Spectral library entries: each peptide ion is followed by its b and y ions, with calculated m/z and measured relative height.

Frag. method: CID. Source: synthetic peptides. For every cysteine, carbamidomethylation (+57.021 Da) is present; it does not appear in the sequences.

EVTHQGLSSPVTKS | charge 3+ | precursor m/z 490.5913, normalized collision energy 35
234.145/48 (y2)|266.160/833 (y5++)|309.676/262 (y6++)|
335.193/143 (y3)|353.193/262 (y7++)|383.198/71 (b7++)|
409.735/71 (y8++)|426.714/48 (b8++)|434.261/71 (y4)|
438.245/119 (y9++)|467.225/143 (b4)|470.230/71 (b9++)|
531.314/999 (y5)|570.804/24 (y11++)|618.346/262 (y6)|
621.328/143 (y12++)|652.305/24 (b6)|682.862/71 (b13++)|
705.378/619 (y7)

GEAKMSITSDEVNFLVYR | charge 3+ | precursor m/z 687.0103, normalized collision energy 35
338.182/619 (y2)|359.184/20 (b7++)|386.203/50 (b4)|
406.227/40 (y6++)|409.707/40 (b8++)|437.251/829 (y3)|
455.761/70 (y7++)|510.737/140 (b10++)|517.244/30 (b5)|
520.282/40 (y8++)|550.335/609 (y4)|575.258/280 (b11++)|
577.796/40 (y9++)|604.276/70 (b6)|621.312/70 (y10++)|
624.792/350 (b12++)|671.836/160 (y11++)|697.403/320 (y5)|
717.360/160 (b7)|755.348/400 (b14++)|771.894/20 (y13++)|
811.446/999 (y6)|818.408/150 (b8)|837.414/30 (y14++)|
861.424/529 (b16++)|901.461/20 (y15++)|905.440/100 (b9)|
910.515/340 (y7)|936.980/30 (y16++)|942.956/90 (b17++)|
1001.501/20 (y17++)|1020.467/60 (b10)|1039.557/40 (y8)|
1149.509/100 (b11)|1154.584/30 (y9)|1241.616/20 (y10)|
1248.578/40 (b12)

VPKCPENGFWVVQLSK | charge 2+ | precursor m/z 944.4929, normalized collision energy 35
325.223/70 (b3)|347.229/60 (y3)|475.287/80 (y4)|
485.254/210 (b4)|574.356/110 (y5)|589.322/20 (y10++)|
608.284/20 (b10++)|653.843/20 (y11++)|657.819/50 (b11++)|
673.424/70 (y6)|702.370/40 (y12++)|707.353/60 (b12++)|
711.349/60 (b6)|771.382/40 (b13++)|782.385/180 (y13++)|
825.392/90 (b7)|827.924/80 (b14++)|846.432/999 (y14++)|
859.504/120 (y7)|871.440/90 (b15++)|882.414/50 (b8)|
894.959/819 (y15++)|1006.572/40 (y8)|1029.482/60 (b9)|
1063.594/80 (y9)|1177.636/110 (y10)|1215.562/100 (b10)|
1306.679/20 (y11)|1314.630/130 (b11)|1403.732/809 (y12)|
1413.698/140 (b12)|1541.757/50 (b13)|1563.762/260 (y13)|
1654.841/30 (b14)|1691.857/30 (y14)|1741.873/20 (b15)

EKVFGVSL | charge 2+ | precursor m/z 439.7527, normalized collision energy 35
132.102/57 (y1)|219.134/999 (y2)|318.202/23 (y3)|
357.213/45 (b3)|375.224/148 (y4)|504.282/45 (b4)|
522.292/182 (y5)|621.361/68 (y6)|660.372/102 (b6)|
747.404/34 (b7)

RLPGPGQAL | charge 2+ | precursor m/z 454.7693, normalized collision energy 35
132.102/30 (y1)|203.139/120 (y2)|270.192/450 (b2)|
353.703/90 (b7++)|367.245/20 (b3)|388.219/10 (y4)|
389.222/999 (b8++)|424.267/60 (b4)|485.272/50 (y5)|
542.293/10 (y6)|578.341/20 (b6)|639.346/519 (y7)|
706.399/210 (b7)|777.437/260 (b8)

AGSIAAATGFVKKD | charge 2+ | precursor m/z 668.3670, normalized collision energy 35
216.098/40 (b3)|262.140/130 (y2)|329.182/60 (b4)|
390.235/150 (y3)|397.724/10 (y7++)|400.219/40 (b5)|
468.761/50 (y9++)|471.256/60 (b6)|489.303/100 (y4)|
504.280/200 (y10++)|537.801/30 (b12++)|542.293/70 (b7)|
560.822/160 (y11++)|601.848/250 (b13++)|604.338/270 (y12++)|
632.848/130 (y13++)|636.372/300 (y5)|643.341/60 (b8)|
693.393/210 (y6)|700.362/30 (b9)|794.441/290 (y7)|
847.431/100 (b10)|865.478/539 (y8)|936.515/519 (y9)|
946.499/150 (b11)|1007.552/999 (y10)|1074.594/120 (b12)|
1120.636/20 (y11)

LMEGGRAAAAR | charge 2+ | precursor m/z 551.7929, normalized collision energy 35
175.119/150 (y1)|245.132/80 (b2)|246.156/40 (y2)|
308.188/10 (y6++)|317.193/60 (y3)|336.699/20 (y7++)|
365.209/999 (y8++)|374.174/20 (b3)|388.230/110 (y4)|
429.731/100 (y9++)|459.267/270 (y5)|488.217/20 (b5)|
495.251/110 (y10++)|644.318/100 (b6)|715.356/20 (b7)|
729.411/20 (y8)|786.393/60 (b8)|857.430/100 (b9)|
858.454/50 (y9)|928.467/450 (b10)

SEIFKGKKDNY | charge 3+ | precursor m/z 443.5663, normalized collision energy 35
182.081/20 (y1)|217.082/110 (b2)|330.166/10 (b3)|
362.685/10 (y6++)|426.732/20 (y7++)|500.267/120 (y8++)|
517.287/10 (b9++)|539.246/20 (y4)|556.809/999 (y9++)|
574.309/40 (b10++)|621.330/40 (y10++)|724.362/20 (y6)

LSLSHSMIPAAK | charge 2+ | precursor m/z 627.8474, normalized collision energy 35
201.123/45 (b2)|218.150/45 (y2)|289.187/45 (y3)|
314.207/23 (b3)|315.686/23 (y6++)|386.240/999 (y4)|
401.239/91 (b4)|427.731/250 (y8++)|435.231/45 (b8++)|
471.247/295 (y9++)|483.758/68 (b9++)|499.324/227 (y5)|
519.276/91 (b10++)|527.789/568 (y10++)|538.298/227 (b5)|
554.795/91 (b11++)|571.305/795 (y11++)|717.396/704 (y7)|
756.371/182 (b7)|854.455/340 (y8)|869.455/818 (b8)|
941.487/250 (y9)|966.508/45 (b9)|1037.545/114 (b10)|
1054.571/91 (y10)|1108.582/182 (b11)

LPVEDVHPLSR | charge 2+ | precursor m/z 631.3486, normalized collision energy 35
211.144/30 (b2)|262.151/30 (y2)|310.213/30 (b3)|
354.711/20 (y6++)|375.235/10 (y3)|412.225/20 (y7++)|
439.255/70 (b4)|472.288/619 (y4)|476.746/70 (y8++)|
526.280/220 (y9++)|554.282/160 (b5)|574.807/999 (y10++)|
609.347/440 (y5)|653.350/90 (b6)|708.415/230 (y6)|
790.409/380 (b7)|823.442/230 (y7)|887.462/20 (b8)|
952.485/290 (y8)|1000.546/30 (b9)|1051.553/200 (y9)|
1087.578/20 (b10)|1148.606/20 (y10)